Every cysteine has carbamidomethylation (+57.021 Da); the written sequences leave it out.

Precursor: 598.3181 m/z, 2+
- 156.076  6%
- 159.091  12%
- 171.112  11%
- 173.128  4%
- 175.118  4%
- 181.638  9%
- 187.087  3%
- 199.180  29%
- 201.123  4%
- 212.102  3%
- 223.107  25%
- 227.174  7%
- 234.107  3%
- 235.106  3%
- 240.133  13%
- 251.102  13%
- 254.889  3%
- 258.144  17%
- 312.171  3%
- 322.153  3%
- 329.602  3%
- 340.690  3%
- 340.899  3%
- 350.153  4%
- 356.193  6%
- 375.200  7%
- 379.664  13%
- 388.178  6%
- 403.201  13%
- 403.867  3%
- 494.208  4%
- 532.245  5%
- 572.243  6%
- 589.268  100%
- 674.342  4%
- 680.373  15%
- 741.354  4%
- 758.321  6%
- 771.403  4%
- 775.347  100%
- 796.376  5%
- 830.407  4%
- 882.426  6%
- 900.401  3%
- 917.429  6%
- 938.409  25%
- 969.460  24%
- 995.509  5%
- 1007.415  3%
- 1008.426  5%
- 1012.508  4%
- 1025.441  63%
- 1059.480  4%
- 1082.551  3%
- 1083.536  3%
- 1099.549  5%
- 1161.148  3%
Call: IISSDPNITVH
Est. probability: 85%
Runners-up: something else (15%)
Backbone bonds with an ion: 6 of 10; Source protein: Chitobiosyldiphosphodolichol beta-mannosyltransferase (ALG1, P16661); Location: 82-92; Observed mass: 1194.622 Da; Termini: one end was not made by the enzyme
Annotated peaks: 156.076: y1; 199.180: a2; 227.174: b2; 340.690: y6++; 356.193: y3; 680.373: y6; 882.426: y8; 969.460: y9; 1082.551: y10

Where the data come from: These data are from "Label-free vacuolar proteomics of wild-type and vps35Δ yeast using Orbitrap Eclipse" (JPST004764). Taxonomy: Saccharomyces cerevisiae. The proteins had been digested by trypsin. Data were collected with HCD fragmentation on Orbitrap Eclipse.